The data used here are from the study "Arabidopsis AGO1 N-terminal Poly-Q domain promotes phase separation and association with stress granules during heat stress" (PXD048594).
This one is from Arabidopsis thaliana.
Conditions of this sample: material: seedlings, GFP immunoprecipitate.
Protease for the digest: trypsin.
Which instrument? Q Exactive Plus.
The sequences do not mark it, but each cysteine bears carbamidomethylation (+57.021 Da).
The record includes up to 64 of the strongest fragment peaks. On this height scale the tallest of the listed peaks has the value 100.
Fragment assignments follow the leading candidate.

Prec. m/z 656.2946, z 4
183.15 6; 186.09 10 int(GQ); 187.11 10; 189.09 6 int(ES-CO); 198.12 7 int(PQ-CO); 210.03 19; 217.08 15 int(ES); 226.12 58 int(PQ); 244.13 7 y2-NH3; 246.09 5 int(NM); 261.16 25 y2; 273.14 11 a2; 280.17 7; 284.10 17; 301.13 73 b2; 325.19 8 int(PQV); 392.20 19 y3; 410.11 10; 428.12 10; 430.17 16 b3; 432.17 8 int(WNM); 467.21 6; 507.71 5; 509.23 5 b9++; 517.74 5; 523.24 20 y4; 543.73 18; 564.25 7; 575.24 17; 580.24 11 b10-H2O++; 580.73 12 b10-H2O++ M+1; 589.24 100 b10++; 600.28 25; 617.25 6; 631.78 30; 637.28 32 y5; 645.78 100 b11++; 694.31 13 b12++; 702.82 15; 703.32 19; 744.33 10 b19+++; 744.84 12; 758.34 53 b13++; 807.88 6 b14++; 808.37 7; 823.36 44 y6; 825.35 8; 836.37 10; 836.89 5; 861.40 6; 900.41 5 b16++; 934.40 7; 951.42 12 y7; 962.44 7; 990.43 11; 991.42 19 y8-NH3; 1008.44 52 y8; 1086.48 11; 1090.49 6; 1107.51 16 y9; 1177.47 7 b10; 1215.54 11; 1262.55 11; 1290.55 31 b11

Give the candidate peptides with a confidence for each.
YHESGREGTCLPQVGQWNMMNK (0.99)

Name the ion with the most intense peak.
That's b10++ at m/z 589.24, in other words the first 10 residues (YHESGREGTC), charge 2+.

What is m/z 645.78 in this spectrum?
The ion b11++ gives the peak at m/z 645.78; it corresponds to the first 11 residues (YHESGREGTCL), charge 2+.

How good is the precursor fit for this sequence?
Expected m/z 656.2966; deviation -3.1 ppm.

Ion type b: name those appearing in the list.
b2, b3, b9, b10, b11, b12, b13, b14, b16 and b19.